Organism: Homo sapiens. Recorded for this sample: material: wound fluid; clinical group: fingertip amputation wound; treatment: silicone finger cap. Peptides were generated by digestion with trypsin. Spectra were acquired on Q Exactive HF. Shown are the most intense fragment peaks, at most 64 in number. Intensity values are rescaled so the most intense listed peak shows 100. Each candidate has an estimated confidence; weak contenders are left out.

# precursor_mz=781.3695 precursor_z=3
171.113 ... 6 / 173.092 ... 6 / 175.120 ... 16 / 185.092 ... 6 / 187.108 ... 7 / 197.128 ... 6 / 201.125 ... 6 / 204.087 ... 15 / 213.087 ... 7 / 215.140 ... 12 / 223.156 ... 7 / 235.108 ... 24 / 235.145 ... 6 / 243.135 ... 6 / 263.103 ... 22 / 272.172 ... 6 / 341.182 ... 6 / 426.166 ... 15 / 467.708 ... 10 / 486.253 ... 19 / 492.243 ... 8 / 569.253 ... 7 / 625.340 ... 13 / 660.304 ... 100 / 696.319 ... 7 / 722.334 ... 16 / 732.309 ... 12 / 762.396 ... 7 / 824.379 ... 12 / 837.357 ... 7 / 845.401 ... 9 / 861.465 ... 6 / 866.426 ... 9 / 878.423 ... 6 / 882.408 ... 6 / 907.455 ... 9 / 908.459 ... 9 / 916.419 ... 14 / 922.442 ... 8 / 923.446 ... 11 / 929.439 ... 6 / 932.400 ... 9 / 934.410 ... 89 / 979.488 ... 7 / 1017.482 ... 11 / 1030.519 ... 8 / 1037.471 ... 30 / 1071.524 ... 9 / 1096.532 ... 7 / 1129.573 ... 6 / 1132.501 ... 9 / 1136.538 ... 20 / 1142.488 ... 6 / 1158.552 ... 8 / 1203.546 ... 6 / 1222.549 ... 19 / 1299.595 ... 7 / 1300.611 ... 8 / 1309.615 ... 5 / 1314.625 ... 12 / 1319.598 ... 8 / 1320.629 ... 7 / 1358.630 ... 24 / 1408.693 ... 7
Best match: KEDIPPADLSDQVPDTESETR (90%)
Molecular formula: C97H156N26O41
Explained intensity: 23%
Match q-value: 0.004
Protein match: Complement C3 (C3, P01024)
Position in protein: 959-979
Stretches of unproven order: K1-I4, P5-D8, L9-Q12, T16-E17, S18-T20
Fragment assignments: 934.410 is y8 | 486.253 is b4 | 175.120 is y1 | 722.334 is y6 | 467.708 is y8++ | 866.426 is b8 | 492.243 is y4 | 837.357 is y7 | 1408.693 is b13 | 1309.615 is b12